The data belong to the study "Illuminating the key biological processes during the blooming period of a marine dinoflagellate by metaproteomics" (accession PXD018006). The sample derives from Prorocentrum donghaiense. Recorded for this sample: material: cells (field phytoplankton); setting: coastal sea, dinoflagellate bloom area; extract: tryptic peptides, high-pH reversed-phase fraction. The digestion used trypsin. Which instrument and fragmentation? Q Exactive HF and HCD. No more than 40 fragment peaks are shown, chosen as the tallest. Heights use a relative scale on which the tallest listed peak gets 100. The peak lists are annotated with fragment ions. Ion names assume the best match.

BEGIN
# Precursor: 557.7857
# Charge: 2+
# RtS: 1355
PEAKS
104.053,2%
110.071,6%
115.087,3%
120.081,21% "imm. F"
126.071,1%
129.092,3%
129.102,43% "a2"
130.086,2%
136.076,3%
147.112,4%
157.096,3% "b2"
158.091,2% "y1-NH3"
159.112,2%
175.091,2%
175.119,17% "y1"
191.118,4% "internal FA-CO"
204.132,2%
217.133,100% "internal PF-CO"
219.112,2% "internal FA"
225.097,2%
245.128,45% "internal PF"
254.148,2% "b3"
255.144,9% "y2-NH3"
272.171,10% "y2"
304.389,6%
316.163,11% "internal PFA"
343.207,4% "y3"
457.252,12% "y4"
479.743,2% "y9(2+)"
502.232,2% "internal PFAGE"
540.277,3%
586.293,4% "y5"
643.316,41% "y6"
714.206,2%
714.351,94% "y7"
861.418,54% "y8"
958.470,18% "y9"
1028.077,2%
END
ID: GVPFAGENAPR
Conf.: high, 99%
Precursor mass error: +0.1 ppm | Explained intensity: 92% | Backbone bonds with an ion: 9 of 10 | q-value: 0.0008 | Precursor neutral mass: 1113.557 Da | Residues the ladder does not order: G1-V2